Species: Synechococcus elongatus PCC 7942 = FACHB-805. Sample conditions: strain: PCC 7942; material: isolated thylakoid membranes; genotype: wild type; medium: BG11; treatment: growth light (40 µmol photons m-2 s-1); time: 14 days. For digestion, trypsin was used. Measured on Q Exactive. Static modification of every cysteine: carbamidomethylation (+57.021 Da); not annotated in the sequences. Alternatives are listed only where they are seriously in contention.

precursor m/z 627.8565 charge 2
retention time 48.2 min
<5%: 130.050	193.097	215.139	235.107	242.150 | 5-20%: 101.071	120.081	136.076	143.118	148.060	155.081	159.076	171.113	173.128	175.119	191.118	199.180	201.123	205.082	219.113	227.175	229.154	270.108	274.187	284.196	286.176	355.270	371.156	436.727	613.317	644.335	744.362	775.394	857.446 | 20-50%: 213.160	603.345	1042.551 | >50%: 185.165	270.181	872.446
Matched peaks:
* 175.119 = y1 +R
* 274.187 = y2 +V
* 603.345 = y5 +TVE
* 775.394 = y7 +GD
* 872.446 = y8 +P
* 436.727 = y8^2
* 1042.551 = y10 +GL
* 213.160 = b2 +VI
* 270.181 = b3 +G
* 185.165 = a2
* 143.118 = IG-CO internal
* 155.081 = PG internal
* 171.113 = IG internal
* 173.128 = TV-CO internal
* 201.123 = TV internal
* 270.108 = PGD internal
* 284.196 = IGL internal
* 371.156 = PGDT internal
Suggested sequence: VIGLPGDTVEVR - confident, 99%
Mods: none | Chemical formula: C55H95N15O18 | Theoretical neutral mass: 1253.6980 Da | Bond coverage: 7 of 11 | From protein: Signal peptidase I (Synpcc7942_0487, Q31R00) | Species: Synechococcus elongatus